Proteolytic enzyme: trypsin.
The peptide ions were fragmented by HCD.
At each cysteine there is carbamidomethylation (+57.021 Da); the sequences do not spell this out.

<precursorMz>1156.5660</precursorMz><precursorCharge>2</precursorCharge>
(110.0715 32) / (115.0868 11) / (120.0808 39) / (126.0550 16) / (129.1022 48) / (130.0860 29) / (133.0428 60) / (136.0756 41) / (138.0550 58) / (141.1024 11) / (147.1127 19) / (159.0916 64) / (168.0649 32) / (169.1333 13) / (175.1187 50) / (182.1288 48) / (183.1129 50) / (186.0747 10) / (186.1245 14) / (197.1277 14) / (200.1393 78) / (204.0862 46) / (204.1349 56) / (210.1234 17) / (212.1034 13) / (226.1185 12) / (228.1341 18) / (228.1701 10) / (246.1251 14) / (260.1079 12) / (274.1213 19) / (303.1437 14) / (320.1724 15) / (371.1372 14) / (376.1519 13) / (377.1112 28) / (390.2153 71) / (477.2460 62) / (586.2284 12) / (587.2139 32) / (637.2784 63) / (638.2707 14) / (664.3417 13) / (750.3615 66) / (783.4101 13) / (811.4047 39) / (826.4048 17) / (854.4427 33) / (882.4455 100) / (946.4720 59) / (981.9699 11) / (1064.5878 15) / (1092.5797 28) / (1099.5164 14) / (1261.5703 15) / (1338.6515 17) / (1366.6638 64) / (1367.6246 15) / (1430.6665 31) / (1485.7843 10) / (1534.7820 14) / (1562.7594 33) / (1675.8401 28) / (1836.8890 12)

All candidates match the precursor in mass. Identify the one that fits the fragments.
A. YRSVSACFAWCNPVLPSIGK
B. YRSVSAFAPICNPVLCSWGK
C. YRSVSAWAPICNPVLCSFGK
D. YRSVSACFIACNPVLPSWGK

Final answer: B, YRSVSAFAPICNPVLCSWGK.

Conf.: secure
Assigned peaks:
120.0808,Imm-F
129.1022,y1-H2O
130.0860,y1-NH3
133.0428,Imm-C(cam)
136.0756,Imm-Y
147.1127,y1
159.0916,Imm-W
169.1333,int PV-CO
186.1245,y2-H2O
197.1277,int PV
204.1349,y2
212.1034,int NP
246.1251,int IC-CO
274.1213,int IC
303.1437,b2-NH3
320.1724,b2
390.2153,y3
477.2460,y4
637.2784,y5
664.3417,b6
750.3615,y6
783.4101,a7
811.4047,b7
882.4455,b8
946.4720,y8
1064.5878,a10
1092.5797,b10
1366.6638,b12
1430.6665,y12
1534.7820,a14
1562.7594,b14
1675.8401,b15